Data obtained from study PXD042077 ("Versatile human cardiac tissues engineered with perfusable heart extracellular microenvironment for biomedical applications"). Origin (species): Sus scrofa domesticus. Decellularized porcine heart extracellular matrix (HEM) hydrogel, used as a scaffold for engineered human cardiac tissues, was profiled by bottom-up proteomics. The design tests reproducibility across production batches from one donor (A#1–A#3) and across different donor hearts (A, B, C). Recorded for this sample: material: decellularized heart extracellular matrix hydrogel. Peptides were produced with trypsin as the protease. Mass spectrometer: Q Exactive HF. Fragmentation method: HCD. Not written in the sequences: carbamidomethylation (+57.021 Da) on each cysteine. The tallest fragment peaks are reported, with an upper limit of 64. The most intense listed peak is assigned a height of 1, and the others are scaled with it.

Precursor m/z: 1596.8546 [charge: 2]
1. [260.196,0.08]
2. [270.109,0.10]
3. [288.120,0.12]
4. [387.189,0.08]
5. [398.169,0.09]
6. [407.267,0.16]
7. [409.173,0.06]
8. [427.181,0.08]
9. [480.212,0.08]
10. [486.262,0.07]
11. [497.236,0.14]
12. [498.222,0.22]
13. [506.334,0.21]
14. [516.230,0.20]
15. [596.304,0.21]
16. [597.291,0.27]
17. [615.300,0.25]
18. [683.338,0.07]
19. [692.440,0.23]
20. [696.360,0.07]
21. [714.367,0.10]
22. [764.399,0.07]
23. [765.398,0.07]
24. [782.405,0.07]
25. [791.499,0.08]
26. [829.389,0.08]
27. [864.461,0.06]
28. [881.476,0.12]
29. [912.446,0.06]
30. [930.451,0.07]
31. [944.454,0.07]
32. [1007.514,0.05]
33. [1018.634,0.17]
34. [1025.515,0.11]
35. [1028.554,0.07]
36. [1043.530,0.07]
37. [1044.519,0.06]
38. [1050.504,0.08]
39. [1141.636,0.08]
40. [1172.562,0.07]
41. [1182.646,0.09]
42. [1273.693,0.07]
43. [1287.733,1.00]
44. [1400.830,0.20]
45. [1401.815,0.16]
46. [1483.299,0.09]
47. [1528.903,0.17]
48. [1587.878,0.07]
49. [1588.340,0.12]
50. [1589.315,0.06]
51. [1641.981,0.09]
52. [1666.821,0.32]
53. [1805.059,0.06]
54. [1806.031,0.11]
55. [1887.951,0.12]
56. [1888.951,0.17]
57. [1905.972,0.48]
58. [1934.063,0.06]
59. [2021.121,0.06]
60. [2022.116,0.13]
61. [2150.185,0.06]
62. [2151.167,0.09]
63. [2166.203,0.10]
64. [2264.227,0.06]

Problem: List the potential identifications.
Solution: EVSEAVVDTLESEYLKIPGDQVVSVVFIK, firm, 99%

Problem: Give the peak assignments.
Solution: y2 = 260.20, y3 = 407.27, y4 = 506.33, y6 = 692.44, y7 = 791.50, y9 = 1018.63, y12 = 1287.73, y13 = 1400.83, y14 = 1528.90, y15 = 1641.98, y16 = 1805.06, y17 = 1934.06, y18 = 2021.12, y19 = 2150.19, y21^2 = 1182.65, b5 = 516.23, b6 = 615.30, b7 = 714.37, b8 = 829.39, b9 = 930.45, b10 = 1043.53, b11 = 1172.56, b17 = 1905.97, b4-H2O = 427.18, b5-H2O = 498.22, b6-H2O = 597.29, b7-H2O = 696.36, b9-H2O = 912.45, b10-H2O = 1025.52, b17-H2O = 1887.95, b17-NH3 = 1888.95, prec-NH3^2 = 1588.34, int. PGD = 270.11, int. SEA = 288.12, int. VSEA = 387.19, int. PGDQ = 398.17, int. PGDQV = 497.24, int. PGDQVV = 596.30, y18 iso1 = 2022.12